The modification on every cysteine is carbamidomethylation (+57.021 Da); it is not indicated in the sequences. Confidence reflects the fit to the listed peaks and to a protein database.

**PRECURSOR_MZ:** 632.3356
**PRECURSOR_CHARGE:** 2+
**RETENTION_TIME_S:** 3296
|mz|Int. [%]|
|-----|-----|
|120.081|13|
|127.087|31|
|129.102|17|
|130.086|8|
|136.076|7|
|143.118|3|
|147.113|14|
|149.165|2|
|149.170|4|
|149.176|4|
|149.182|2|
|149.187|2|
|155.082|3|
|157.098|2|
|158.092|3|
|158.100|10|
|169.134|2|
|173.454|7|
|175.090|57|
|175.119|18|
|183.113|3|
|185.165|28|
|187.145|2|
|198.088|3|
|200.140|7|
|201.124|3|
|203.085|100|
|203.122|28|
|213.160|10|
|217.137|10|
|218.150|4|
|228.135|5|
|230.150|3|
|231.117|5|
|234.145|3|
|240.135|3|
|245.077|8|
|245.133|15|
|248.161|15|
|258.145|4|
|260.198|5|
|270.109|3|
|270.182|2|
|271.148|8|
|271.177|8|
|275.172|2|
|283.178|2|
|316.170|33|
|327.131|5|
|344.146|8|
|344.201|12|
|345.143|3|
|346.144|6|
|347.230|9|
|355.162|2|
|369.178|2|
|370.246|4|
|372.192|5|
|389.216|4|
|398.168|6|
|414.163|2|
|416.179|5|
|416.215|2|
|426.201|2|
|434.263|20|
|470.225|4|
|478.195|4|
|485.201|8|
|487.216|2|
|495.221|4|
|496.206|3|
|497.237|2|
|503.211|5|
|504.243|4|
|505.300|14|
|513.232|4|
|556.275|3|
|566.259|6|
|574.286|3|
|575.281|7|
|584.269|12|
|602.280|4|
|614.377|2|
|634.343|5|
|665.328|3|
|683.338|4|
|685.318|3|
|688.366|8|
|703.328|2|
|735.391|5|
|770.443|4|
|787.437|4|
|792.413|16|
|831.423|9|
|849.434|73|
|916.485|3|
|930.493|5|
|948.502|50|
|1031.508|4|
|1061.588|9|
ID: AMIVGGTEASVTK
Estimated confidence: 0.99
PTMs: none | Elemental formula: C53H94N14O19S | Theoretical neutral mass: 1262.6540 Da | Mass error: +2.1 ppm | Matched intensity: 60% | Bond coverage: 11 of 12 | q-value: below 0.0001 | Protein: 3-oxoacyl-[acyl-carrier-protein] synthase 2 (fabF, D5RC74) | Protein positions: 184-196 | Measured neutral mass: 1262.657 Da | Residues the ladder does not order: A1-M2
Fragment ions: y1-18 (129.102), y1-17 (130.086), y1 (147.113), internal VG (157.098), a2 (175.090), internal VT-18 (183.113), internal IV-28 (185.165), internal VT (201.124), b2 (203.085), internal IV (213.160), internal MI-28 (217.137), y2-18 (230.150), internal ASV-18 (240.135), internal MI (245.133), y2 (248.161), internal ASV (258.145), internal IVG (270.182), b3 (316.170), internal MIV (344.201), internal GGTE (345.143), y3 (347.230), y9-18^2 (416.215), y4 (434.263), y5 (505.300), y6 (634.343), y7 (735.391), y8 (792.413), y9-18 (831.423), y9 (849.434), y10-18 (930.493), y10 (948.502), y11 (1061.588)

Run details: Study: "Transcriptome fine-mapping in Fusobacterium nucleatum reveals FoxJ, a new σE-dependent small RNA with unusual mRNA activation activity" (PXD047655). The sample derives from Fusobacterium nucleatum subsp. nucleatum ATCC 23726. Sample conditions: strain: ATCC 23726; material: cells; genome: NZ_CP028109.1. The protease used was trypsin. For these measurements the instrument was Orbitrap Fusion and fragmentation was done by HCD.